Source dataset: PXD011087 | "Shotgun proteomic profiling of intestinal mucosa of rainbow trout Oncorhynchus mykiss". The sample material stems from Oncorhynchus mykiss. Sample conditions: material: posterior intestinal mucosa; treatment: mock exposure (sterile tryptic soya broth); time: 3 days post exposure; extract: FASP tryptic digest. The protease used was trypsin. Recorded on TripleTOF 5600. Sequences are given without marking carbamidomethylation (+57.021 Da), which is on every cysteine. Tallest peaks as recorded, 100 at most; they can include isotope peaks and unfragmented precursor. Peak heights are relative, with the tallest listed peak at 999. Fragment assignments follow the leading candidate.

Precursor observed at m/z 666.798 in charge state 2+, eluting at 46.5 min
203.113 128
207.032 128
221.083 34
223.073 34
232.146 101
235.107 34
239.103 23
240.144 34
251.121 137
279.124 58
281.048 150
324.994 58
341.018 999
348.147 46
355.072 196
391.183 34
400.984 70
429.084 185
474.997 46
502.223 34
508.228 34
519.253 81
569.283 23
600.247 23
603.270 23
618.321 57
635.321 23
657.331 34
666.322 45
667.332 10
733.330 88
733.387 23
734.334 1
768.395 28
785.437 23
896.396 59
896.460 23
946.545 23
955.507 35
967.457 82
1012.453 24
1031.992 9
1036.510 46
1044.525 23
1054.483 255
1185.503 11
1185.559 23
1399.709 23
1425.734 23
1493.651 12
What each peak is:
* 519.253 = y5
* 618.321 = y6
* 896.396 = y8
* 967.457 = y9
* 1054.483 = y10
* 1185.503 = y11
* 600.247 = b5
* 502.223 = y5-17
* 251.121 = a2
Leading candidate: FMSAYDVTADGR, very strong
Monoisotopic mass: 1331.5816 Da; Share of listed intensity explained: 20%; Bonds covered: 7 of 11; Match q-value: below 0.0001; Protein: Secretagogin (LOC110505062, A0A8K9XP05); Taxon: Oncorhynchus mykiss; Order not fixed by the main ion series: T8-R12